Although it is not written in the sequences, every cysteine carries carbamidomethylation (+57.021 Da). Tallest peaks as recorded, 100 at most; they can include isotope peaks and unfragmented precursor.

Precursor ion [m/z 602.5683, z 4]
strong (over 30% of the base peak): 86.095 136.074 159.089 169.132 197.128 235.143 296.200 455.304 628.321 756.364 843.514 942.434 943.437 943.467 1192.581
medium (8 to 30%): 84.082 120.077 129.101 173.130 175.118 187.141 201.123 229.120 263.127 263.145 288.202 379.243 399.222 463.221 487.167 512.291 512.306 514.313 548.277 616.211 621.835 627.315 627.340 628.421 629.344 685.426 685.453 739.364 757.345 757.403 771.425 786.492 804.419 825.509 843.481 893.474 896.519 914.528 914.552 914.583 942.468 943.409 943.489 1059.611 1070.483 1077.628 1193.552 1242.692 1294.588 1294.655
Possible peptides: {"KVQVPNCDEIFYAGTGNLLLR": "90%"}
Mods: only the fixed ones
Chemical formula: C107H171N29O32S
Monoisotopic mass: 2406.2366 Da
Bonds covered: 9 of 20
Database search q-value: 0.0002
Protein match: Coatomer subunit alpha (COPA, P53621)
Protein positions: 447-467
Observed mass: 2406.244 Da
Stretches of unproven order: K1-V4, P5-F11, N17-L19
Peak identities:
m/z 84.08: Imm-K-NH3
m/z 86.10: Imm-L/I
m/z 175.12: y1
m/z 288.20: y2
m/z 455.30: b4
m/z 487.17: internal-PNCD
m/z 616.21: internal-PNCDE
m/z 628.42: y5
m/z 685.45: y6
m/z 786.49: y7
m/z 825.51: y8-H2O
m/z 843.51: y8
m/z 914.55: y9
m/z 1059.61: y10-H2O
m/z 1077.63: y10

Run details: The sample was prepared from Homo sapiens. The sample was digested using trypsin. Data were collected on TripleTOF 5600.